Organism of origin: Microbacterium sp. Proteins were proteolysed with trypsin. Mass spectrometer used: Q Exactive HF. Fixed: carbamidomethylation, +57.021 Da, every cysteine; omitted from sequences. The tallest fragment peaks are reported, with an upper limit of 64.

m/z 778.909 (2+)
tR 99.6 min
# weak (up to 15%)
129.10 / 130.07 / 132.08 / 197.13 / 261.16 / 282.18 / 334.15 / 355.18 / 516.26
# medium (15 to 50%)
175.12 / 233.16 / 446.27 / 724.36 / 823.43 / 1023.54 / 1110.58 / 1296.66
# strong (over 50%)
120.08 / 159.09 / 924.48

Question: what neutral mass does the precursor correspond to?
Multiplying (m/z − 1.00728) by 2 gives a neutral mass of 1555.803 Da.

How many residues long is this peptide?
The peptide has 13 residues.

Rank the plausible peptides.
LFWSVTVYDAVTR
Confidence: 99%

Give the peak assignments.
175.12: y1
446.27: y4
724.36: y6
823.43: y7
924.48: y8
1023.54: y9
1110.58: y10
1296.66: y11
261.16: b2
516.26: b4-H2O
233.16: a2
334.15: internal FW
120.08: F immonium
159.09: W immonium

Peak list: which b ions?
b2.

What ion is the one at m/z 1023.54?
m/z 1023.54 is due to y9, that is, the last 9 residues (VTVYDAVTR), charge 1+.

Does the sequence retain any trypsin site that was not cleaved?
Count: 0.